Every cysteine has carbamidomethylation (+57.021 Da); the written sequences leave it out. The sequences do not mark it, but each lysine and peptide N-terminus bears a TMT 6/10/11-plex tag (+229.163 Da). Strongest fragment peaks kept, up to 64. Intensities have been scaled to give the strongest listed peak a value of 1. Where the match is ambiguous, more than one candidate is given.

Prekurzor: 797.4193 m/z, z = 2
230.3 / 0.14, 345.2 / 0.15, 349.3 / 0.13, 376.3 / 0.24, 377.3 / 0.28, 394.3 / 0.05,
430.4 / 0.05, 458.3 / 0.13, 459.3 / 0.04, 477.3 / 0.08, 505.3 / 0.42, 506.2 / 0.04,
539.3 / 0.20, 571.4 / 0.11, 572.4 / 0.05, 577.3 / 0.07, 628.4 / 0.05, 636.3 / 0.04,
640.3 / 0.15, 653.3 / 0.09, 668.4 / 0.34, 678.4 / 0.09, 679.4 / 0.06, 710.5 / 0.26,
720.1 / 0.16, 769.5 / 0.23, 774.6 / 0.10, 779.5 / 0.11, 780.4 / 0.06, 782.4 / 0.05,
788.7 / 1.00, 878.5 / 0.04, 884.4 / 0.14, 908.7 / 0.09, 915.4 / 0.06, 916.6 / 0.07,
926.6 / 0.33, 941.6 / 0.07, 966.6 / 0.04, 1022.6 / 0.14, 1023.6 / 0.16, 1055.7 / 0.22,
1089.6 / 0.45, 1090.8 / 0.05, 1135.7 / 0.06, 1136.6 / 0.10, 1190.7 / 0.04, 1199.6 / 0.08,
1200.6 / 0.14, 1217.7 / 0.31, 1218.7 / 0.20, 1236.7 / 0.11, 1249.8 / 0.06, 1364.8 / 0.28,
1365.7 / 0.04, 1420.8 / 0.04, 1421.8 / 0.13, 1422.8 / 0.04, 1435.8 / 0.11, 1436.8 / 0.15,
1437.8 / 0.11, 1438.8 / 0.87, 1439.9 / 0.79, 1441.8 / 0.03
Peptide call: FQYESGNYK (prob. 99%)
Explained intensity: 51% | Backbone bonds with an ion: 7 of 8 | Protein match: Eukaryotic translation initiation factor 3 subunit E (PAPYR_4895, A0ABQ8UM88) | Protein positions: 133-141 | Measured neutral mass: 1592.824 Da | Order not fixed by the main ion series: E4-S5
Peaks accounted for: 349.3 -> a1+ | 376.3 -> y1+ | 377.3 -> b1+ | 477.3 -> a2+ | 505.3 -> b2+ | 506.2 -> b2+ 13C | 539.3 -> y2+ | 640.3 -> a3+ | 653.3 -> y3+ | 668.4 -> b3+ | 710.5 -> y4+ | 779.5 -> b4-H2O+ or y5-H2O+ | 788.7 -> p-H2O++ | 884.4 -> b5+ | 926.6 -> y6+ | 941.6 -> b6+ | 1055.7 -> b7+ | 1089.6 -> y7+ | 1190.7 -> a8+ | 1199.6 -> y8-H2O+ | 1200.6 -> b8-H2O+ or y8-NH3+ | 1217.7 -> y8+ | 1218.7 -> b8+

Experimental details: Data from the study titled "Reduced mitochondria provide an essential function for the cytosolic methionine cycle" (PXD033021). The sample was taken from Paratrimastix pyriformis. Sample details: material: cells; tmt channels: differential centrifugation subcellular fractions (LOPIT). Enzymatic digestion was performed using trypsin. Fragmentation was carried out by CID, with Orbitrap Fusion as the instrument. Fragment masses are of low resolution, good to about 0.5 m/z.